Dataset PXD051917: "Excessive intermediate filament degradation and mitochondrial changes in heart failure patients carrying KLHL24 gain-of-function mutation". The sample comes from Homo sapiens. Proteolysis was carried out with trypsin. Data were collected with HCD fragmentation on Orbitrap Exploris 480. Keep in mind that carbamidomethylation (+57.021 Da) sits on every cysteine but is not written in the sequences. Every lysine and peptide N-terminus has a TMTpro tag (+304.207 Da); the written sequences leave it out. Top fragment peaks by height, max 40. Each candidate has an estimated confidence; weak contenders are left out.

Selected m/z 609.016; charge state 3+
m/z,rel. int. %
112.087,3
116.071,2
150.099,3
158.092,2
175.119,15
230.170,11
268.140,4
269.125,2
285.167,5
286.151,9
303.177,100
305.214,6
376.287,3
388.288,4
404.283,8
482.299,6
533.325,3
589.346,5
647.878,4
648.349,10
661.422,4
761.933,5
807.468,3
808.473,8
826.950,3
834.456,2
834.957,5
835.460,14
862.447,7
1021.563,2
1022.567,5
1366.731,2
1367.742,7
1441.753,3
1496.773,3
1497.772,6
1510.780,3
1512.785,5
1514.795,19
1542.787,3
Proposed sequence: VEDVDKLDQR (0.99)
Modified residues: only the fixed ones | Theoretical neutral mass: 1824.0238 Da | Backbone bonds with an ion: 7 of 9 | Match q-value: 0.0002 | Protein: Glycogen phosphorylase, muscle form (PYGM, P11217) | Residues: 716-725 | Order not shown by the fragments: V4-D5, L7-D8
Assignments: 112.087 is immonium R-NH3; 158.092 is y1-NH3; 175.119 is y1; 285.167 is y2-H2O; 286.151 is y2-NH3; 303.177 is y2; 305.214 is whole tag; 376.287 is a1; 404.283 is b1; 482.299 is y5(2+); 533.325 is b2; 589.346 is y7(2+); 647.878 is b6(2+); 648.349 is b3; 661.422 is internal DKL; 761.933 is b8(2+); 834.456 is a5; 862.447 is b5